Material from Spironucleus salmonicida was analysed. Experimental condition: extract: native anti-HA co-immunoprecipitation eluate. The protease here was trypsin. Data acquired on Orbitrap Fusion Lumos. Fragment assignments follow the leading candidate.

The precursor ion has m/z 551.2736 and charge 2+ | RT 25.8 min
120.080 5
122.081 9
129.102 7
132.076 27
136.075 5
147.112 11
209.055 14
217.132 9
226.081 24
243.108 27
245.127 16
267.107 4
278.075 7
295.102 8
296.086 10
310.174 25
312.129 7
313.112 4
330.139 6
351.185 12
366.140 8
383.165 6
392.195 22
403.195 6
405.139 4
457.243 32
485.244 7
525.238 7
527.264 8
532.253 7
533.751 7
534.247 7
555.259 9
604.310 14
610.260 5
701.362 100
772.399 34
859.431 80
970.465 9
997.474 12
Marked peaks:
  701.362 y5+
  859.431 y7+
  772.399 y6+
  457.243 y3+
  243.108 b2+
  310.174 y2+
  226.081 b2-NH3+
  392.195 internal-PFF
  245.127 internal-PF
  604.310 y4+
  351.185 y5++
  147.112 y1+
  555.259 internal-PFFY
  217.132 internal-PF-CO
  970.465 y8-NH3+
  312.129 b3-H2O+
  485.244 y8-H2O++
  129.102 y1-H2O+
  383.165 b4-H2O+
  403.195 internal-SAPF
  330.139 b3+
  136.075 imm. Y
  120.080 imm. F
  313.112 b3-NH3+
ID: NQSAPFFYK, probability 0.99
Monoisotopic mass: 1100.5291 Da | Mass error: +3.2 ppm | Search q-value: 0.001 | Protein match: Signal recognition particle subunit SRP68 (SS50377_10433, V6M722) | Protein positions: 48-56 | Species: Spironucleus salmonicida